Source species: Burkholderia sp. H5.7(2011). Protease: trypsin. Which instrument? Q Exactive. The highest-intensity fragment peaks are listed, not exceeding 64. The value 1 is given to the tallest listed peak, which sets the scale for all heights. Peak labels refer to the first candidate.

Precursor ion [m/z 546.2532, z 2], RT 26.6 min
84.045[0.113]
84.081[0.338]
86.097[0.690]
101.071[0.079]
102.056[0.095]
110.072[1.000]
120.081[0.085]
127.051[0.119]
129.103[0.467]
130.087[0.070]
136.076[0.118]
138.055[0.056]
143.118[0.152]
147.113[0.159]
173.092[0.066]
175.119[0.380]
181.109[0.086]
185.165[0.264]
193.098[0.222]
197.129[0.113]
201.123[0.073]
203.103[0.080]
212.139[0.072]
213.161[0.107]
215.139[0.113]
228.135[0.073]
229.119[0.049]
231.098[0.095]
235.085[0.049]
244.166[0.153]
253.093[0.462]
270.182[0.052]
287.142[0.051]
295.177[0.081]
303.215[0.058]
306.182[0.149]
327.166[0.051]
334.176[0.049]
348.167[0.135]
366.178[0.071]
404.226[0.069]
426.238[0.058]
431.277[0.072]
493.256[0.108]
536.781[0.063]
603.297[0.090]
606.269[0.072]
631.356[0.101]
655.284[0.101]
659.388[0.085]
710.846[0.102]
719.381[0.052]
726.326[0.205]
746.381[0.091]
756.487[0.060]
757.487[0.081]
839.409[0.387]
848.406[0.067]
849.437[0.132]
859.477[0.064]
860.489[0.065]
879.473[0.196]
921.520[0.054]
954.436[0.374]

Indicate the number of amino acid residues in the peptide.
Number of residues: 9.

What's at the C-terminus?
The residue is arginine (R).

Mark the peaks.
y1 +R 175.12
y5 655.28
y6 +A 726.33
y7 +L 839.41
y8 +D 954.44
b2 +HD 253.09
b3 +L 366.18
b2-H2O 235.09
b3-H2O 348.17
internal-DL-CO 201.12
internal-DL 229.12
immonium L/I 86.10
immonium H 110.07
immonium Y 136.08

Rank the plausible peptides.
1. HDLAAMYDR	0.99